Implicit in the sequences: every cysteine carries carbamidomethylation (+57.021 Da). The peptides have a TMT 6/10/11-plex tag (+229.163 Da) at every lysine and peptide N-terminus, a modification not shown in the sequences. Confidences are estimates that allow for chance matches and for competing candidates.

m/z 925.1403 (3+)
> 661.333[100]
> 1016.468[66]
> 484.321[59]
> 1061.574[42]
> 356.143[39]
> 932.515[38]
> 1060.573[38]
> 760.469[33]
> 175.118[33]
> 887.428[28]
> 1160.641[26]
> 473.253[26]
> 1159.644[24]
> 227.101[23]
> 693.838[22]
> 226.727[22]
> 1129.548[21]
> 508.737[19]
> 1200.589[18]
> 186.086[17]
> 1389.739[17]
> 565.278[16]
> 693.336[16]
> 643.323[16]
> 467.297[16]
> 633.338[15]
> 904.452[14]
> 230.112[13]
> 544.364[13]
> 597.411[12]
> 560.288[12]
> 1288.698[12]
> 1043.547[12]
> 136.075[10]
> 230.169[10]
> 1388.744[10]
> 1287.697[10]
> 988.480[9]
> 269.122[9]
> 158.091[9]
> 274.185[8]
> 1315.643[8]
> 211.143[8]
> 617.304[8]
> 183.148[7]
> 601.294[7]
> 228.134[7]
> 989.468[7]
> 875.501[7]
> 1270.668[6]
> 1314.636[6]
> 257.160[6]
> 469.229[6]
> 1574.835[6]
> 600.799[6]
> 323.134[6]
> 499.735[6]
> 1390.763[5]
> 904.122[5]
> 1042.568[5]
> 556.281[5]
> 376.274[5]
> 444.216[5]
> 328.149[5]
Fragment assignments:
ion	m/z
y1	175.12
y2	274.19
y4	484.32
y5	597.41
y6	760.47
y7	875.50
y8	932.52
y9	1060.57
y10	1159.64
y11	1287.70
y12	1388.74
b3	473.25
b4	560.29
b5	661.33
b7	887.43
b8	1016.47
b9	1129.55
b10	1200.59
b11	1314.64
y1-NH3	158.09
y2-NH3	257.16
y4-NH3	467.30
y9-H2O	1042.57
y9-NH3	1043.55
y11-NH3	1270.67
b5-H2O	643.32
a5	633.34
a8	988.48
internal-LP-CO	183.15
internal-AN	186.09
internal-LP	211.14
internal-PE	227.10
internal-QV	228.13
internal-TQ	230.11
internal-TPE	328.15
internal-PEE	356.14
internal-PEEL	469.23
imm. Y	136.08
tag ion	230.17
a8 iso1	989.47
y9 iso1	1061.57
y10 iso1	1160.64
y11 iso1	1288.70
b11 iso1	1315.64
y12 iso1	1389.74
y12 iso2	1390.76
Candidate peptides:
  AGDSTPEELANATQVQGDYLPIVR, near certain
Modifications: only the fixed ones; Molecular formula: C117[13C]4H194N31[15N]O42; Precursor mass error: -5.1 ppm; Explained intensity: 83%; Backbone bonds with an ion: 19 of 23; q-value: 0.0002; Residues the ladder does not order: A1-D3, P6-E7, P21-I22

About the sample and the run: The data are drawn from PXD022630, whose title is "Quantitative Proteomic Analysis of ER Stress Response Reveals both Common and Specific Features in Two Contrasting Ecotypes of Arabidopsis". organism=Arabidopsis thaliana. Experimental condition: material: whole seedlings. The digestion used trypsin. Mass spectrometer: Q Exactive. Fragmentation method: HCD.